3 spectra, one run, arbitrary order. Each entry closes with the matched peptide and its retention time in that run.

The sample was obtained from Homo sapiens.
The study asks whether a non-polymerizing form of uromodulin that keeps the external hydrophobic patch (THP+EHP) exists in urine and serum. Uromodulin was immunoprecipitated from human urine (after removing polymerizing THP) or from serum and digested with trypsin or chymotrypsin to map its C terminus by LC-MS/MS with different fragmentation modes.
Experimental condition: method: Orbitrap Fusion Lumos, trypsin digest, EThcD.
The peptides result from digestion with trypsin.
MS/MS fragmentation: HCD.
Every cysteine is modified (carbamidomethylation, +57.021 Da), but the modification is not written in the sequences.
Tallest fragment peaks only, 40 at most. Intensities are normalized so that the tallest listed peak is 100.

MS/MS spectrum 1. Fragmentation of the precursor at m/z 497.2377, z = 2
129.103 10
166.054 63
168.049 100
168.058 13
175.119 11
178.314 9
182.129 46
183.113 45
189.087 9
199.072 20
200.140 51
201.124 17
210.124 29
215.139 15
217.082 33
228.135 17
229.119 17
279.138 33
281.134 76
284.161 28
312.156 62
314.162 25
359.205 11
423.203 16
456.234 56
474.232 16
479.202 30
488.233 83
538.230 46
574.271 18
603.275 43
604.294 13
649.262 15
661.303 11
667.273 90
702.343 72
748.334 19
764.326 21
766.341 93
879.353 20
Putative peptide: QVVEN(deam)M(ox)TR
Probability: 99%
Could also be: none close
Interpreted peaks: 175.12 = y1, 200.14 = a2, 210.12 = b2-H2O, 228.14 = b2, 359.21 = y3-CH4SO, 423.20 = y3, 474.23 = y4-CH4SO, 488.23 = p-H2O 2+, 538.23 = y4, 603.28 = y5-CH4SO, 649.26 = y5-H2O, 667.27 = y5, 702.34 = y6-CH4SO, 748.33 = y6-H2O, 766.34 = y6
Retention time: 7.8 min

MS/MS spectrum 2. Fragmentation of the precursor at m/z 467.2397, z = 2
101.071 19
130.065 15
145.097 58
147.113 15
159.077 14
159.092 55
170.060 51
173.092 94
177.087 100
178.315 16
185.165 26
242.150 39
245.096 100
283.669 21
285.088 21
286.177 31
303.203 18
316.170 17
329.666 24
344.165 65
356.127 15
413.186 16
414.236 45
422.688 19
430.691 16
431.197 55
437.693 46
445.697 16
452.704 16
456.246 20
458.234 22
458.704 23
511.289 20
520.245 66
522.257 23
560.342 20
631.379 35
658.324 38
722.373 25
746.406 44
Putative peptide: TALQPM(ox)VSA
Probability: 95%
Could also be: none close
Interpreted peaks: 101.07 = Q immonium, 145.10 = a2, 159.08 = y2-H2O, 173.09 = b2, 177.09 = y2, 286.18 = b3, 344.17 = int(PM(ox)V), 414.24 = b4, 431.20 = int(PM(ox)VS), 456.25 = y5-CH4SO, 458.23 = p-H2O 2+, 511.29 = b5, 520.25 = y5, 658.32 = b6
Retention time: 37.7 min

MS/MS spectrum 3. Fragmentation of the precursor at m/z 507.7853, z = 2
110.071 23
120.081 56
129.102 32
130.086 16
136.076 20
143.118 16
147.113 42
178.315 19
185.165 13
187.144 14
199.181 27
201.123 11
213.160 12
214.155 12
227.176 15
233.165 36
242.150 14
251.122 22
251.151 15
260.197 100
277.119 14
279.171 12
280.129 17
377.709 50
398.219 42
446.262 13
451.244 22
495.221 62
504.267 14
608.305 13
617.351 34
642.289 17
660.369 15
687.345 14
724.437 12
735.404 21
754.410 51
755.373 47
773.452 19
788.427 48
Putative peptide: LFHLEDIK
Probability: 99%
Could also be: none close
Interpreted peaks: 110.07 = H immonium, 120.08 = F immonium, 129.10 = y1-H2O, 130.09 = y1-NH3, 147.11 = y1, 233.17 = a2, 251.15 = int(HL), 260.20 = y2, 377.71 = y6 2+, 398.22 = b3, 451.24 = y7 2+, 495.22 = int(HLED), 504.27 = y4, 617.35 = y5, 754.41 = y6, 755.37 = b6
Retention time: 56.9 min